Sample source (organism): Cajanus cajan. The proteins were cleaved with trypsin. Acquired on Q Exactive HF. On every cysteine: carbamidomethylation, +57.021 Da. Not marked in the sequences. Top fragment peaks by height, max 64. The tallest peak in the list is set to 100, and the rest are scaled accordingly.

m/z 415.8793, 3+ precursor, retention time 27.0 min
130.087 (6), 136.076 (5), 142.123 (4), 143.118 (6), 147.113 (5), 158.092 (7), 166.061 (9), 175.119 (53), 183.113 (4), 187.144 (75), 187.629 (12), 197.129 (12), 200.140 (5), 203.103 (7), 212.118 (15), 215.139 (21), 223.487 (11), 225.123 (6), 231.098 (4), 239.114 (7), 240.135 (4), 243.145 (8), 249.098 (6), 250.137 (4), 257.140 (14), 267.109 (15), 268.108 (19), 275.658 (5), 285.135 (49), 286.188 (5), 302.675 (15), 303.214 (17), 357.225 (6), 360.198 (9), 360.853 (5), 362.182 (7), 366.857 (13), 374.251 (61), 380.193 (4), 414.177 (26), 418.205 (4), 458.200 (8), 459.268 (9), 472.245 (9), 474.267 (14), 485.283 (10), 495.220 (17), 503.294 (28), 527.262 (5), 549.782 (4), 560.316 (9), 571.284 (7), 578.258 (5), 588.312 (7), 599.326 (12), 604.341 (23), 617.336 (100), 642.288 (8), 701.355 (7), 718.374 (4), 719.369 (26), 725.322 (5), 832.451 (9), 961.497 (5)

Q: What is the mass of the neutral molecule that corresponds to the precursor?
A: The value is 1244.616 Da, the product of (m/z − 1.00728) and 3.

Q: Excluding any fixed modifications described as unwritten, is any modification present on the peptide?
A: None.

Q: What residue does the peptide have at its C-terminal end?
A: The residue is arginine (R).

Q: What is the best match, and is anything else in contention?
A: FHELDTEAKR
Certainty: confident

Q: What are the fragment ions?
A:
y1-NH3: 158.092
y1: 175.119
y3 2+: 187.629
int AK: 200.140
int TE-CO: 203.103
int TE: 231.098
int HE-CO: 239.114
y4-H2O 2+: 243.145
int HE-H2O: 249.098
a2: 257.140
int HE: 267.109
b2: 285.135
y2-NH3: 286.188
y5 2+: 302.675
y2: 303.214
y3-NH3: 357.225
int HEL-H2O: 362.182
y9 3+: 366.857
y3: 374.251
int HEL: 380.193
b3: 414.177
y8-H2O 2+: 472.245
y4-H2O: 485.283
int HELD: 495.220
y4: 503.294
b4: 527.262
y9 2+: 549.782
y5: 604.341
b5: 642.288
y6-H2O: 701.355
y6: 719.369
b6-H2O: 725.322
y7: 832.451
y8: 961.497
Probable second peptide in the scan: TIGTVGAGR/2 at m/z 416.24, with b2 215.139, y4 360.198, y5 459.268, y6 560.316, y7 617.336